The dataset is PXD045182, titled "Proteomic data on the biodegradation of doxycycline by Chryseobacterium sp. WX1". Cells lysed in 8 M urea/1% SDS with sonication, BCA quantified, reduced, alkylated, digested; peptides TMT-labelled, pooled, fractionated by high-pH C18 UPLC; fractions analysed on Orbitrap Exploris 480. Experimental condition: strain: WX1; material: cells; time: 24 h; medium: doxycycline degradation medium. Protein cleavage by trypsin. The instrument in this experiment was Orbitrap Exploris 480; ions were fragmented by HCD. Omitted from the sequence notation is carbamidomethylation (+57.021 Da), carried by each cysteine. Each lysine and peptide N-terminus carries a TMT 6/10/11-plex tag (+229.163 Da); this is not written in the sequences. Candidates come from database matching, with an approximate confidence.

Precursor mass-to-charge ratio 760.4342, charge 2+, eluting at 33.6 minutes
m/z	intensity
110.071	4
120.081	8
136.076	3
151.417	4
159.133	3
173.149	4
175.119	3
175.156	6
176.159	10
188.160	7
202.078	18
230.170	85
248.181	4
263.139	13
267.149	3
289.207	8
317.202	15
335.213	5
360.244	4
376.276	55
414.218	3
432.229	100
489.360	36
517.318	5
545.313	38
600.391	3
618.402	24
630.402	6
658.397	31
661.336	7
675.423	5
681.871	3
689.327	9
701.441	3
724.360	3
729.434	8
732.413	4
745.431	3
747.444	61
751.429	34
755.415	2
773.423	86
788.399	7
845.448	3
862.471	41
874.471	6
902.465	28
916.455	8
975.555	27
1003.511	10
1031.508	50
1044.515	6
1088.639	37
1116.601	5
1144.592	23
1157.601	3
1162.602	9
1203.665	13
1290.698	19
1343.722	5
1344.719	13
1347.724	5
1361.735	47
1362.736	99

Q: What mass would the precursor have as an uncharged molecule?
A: 1518.854 Da, where the mass equals 2 times (m/z − 1.00728).

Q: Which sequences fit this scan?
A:
1. SDLLDEELK - 0.99

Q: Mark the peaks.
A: b2 432.229, b5 773.423, cleaved tag 230.170, y4 747.444, y1 376.276, b7 1031.508, y5 862.471, b3 545.313, y7 1088.639, y2 489.360, prec-H2O++ 751.429, b4 658.397, b6 902.465, y6 975.555, y3 618.402, b8 1144.592, b1 317.202, y8 1203.665, a7 1003.511, a1 289.207, y4-H2O 729.434, a4 630.402, a6 874.471, a3 517.318, a8 1116.601, b2-H2O 414.218, y3-H2O 600.391, a5 745.431, y5-NH3 845.448, b5-H2O 755.415

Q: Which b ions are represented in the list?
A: b1, b2, b3, b4, b5, b6, b7 and b8.

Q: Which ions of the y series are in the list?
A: y1, y2, y3, y4, y5, y6, y7 and y8.